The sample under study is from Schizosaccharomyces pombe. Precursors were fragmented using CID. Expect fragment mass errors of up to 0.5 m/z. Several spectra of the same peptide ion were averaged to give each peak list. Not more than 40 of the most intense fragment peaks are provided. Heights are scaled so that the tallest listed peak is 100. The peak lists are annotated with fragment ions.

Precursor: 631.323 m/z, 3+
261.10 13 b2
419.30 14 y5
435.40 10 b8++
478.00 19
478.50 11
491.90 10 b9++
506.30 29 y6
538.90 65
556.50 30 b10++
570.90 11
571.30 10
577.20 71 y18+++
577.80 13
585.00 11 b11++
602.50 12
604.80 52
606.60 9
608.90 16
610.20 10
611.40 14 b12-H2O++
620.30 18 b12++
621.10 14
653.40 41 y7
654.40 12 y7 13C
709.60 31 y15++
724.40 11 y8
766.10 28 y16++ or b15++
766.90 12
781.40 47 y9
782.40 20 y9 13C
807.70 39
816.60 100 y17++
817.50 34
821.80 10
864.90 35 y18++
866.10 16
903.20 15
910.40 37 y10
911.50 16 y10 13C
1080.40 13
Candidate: YPTLSLHGIEGAFSGSGAK
Est. probability: 99%
Other contenders: none close
Modified residues: none | Chemical formula: C85H130N22O27 | Calculated monoisotopic mass: 1890.9476 Da | Intensity explained: 61% | Bonds covered: 10 of 18 | From protein: Cys-Gly metallodipeptidase dug1 (dug1, Q9P6I2) | Organism: Schizosaccharomyces pombe